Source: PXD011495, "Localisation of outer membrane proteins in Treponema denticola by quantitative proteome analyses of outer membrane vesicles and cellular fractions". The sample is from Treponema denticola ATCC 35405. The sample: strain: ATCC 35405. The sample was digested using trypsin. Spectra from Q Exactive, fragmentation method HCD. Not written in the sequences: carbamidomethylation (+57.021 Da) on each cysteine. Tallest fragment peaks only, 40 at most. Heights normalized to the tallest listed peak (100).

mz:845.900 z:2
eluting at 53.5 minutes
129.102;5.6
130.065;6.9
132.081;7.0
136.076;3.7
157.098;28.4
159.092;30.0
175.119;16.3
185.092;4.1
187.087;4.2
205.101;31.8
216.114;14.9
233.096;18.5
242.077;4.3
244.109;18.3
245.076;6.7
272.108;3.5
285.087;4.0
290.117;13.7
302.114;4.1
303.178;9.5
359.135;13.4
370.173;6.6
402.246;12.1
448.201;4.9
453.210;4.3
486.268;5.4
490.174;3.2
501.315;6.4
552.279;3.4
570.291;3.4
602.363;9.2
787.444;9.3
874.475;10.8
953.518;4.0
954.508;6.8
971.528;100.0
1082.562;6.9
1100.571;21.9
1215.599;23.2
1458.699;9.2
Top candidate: TMGWDEPSGQTVVQR (99%)
Intensity explained: 90% | Bond coverage: 12 of 14 | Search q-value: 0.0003 | Observed mass: 1689.785 Da | Order not fixed by the main ion series: T1-M2, G9-Q10
Explained peaks: y1 = 175.119 | y2 = 303.178 | y3 = 402.246 | y4 = 501.315 | y5 = 602.363 | y7 = 787.444 | y8 = 874.475 | y9 = 971.528 | y9++ = 486.268 | y10 = 1100.571 | y11 = 1215.599 | y13 = 1458.699 | b2 = 233.096 | b3 = 290.117 | y9-H2O = 953.518 | y9-NH3 = 954.508 | y10-H2O = 1082.562 | b3-H2O = 272.108 | a2 = 205.101 | PS-CO internal = 157.098 | PS internal = 185.092 | GW-CO internal = 216.114 | GW internal = 244.109 | DE internal = 245.076 | WD internal = 302.114 | GWD internal = 359.135 | PSGQ internal = 370.173 | MGWD internal = 490.174 | PSGQTV internal = 570.291 | immonium W = 159.092